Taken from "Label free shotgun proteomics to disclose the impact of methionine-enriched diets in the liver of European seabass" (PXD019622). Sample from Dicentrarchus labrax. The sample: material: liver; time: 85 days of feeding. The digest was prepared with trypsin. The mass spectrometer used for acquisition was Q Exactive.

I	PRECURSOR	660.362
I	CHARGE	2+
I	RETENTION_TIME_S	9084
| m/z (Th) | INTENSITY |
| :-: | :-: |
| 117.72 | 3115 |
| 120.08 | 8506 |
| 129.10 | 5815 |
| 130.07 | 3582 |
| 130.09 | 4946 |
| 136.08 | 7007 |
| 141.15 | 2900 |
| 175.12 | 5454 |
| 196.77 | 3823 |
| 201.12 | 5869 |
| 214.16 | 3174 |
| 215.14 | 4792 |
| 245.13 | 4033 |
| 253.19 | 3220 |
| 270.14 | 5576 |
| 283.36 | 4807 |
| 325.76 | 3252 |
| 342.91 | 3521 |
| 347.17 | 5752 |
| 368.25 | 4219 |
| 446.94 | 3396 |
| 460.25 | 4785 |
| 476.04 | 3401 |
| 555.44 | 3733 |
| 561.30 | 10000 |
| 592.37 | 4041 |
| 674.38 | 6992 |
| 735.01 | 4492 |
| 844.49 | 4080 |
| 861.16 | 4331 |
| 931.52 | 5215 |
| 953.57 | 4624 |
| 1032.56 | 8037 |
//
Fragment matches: 175.12 y1 +R; 347.17 y3 +GD; 460.25 y4 +I; 561.30 y5 +T; 674.38 y6 +L; 844.49 y8 +GL; 931.52 y9 +S; 1032.56 y10 +T; 270.14 b3-H2O
Assignment: SSLTSGLLTIGDR
ID confidence: almost certain
Mods: none; Molecular formula: C55H98N16O21; Monoisotopic mass: 1318.7092 Da; Share of listed intensity explained: 35%; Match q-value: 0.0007; Order taken from the database: S1-L3, G6-L7, G11-D12